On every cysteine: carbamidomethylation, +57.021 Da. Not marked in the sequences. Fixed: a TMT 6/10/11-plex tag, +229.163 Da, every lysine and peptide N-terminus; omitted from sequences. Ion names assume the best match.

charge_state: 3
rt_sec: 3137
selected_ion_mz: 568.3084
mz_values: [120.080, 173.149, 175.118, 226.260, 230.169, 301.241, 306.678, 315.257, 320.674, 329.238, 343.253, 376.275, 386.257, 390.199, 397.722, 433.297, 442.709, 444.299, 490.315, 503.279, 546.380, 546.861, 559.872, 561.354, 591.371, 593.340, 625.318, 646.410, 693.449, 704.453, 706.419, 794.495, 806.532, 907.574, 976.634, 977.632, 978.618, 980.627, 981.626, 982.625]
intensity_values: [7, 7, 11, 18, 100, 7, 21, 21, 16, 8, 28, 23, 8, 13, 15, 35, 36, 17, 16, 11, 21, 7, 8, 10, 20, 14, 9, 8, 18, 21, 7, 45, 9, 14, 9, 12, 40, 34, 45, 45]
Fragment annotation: y1 175.118 | y5 593.340 | y6 706.419 | b1 390.199 | b2 503.279 | b3++ 320.674 | b5++ 442.709 | F immonium 120.080 | whole tag 230.169
Peptide call: CIHEDLLGLTFR (90%)
PTMs: only the fixed ones
Theoretical neutral mass: 1701.9075 Da
Precursor mass error: -2.4 ppm
Matched intensity: 27%
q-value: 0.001
Species: Homo sapiens
Observed mass: 1701.903 Da

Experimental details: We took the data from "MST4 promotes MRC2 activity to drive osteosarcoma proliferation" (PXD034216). The origin of the sample is Homo sapiens. The peptides come from proteins digested with trypsin. Which instrument and fragmentation? Orbitrap Fusion and HCD.